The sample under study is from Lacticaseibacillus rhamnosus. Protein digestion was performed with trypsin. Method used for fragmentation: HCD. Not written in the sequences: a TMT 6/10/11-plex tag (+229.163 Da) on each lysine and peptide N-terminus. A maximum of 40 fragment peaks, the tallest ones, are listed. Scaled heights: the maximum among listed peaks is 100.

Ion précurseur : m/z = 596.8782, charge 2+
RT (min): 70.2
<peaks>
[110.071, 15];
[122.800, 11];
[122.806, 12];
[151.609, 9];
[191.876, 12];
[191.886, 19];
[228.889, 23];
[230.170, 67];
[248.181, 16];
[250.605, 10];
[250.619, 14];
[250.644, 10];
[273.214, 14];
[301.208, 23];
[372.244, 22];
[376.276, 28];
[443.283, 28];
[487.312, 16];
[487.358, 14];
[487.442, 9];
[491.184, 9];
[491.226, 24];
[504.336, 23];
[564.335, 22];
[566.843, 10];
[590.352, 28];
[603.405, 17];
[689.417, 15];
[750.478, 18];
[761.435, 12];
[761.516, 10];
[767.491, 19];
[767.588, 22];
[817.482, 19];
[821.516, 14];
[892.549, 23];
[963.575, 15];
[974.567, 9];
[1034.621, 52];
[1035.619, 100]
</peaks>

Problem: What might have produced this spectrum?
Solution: {"AAAFVQK": "99%"}

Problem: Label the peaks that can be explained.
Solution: tag ion = 230.170 | a1 = 273.214 | b1 = 301.208 | b2 = 372.244 | y1 = 376.276 | b3 = 443.283 | y2-NH3 = 487.312 | y2 = 504.336 | b4 = 590.352 | y3 = 603.405 | b5 = 689.417 | y4 = 750.478 | b6 = 817.482 | y5 = 821.516 | y6 = 892.549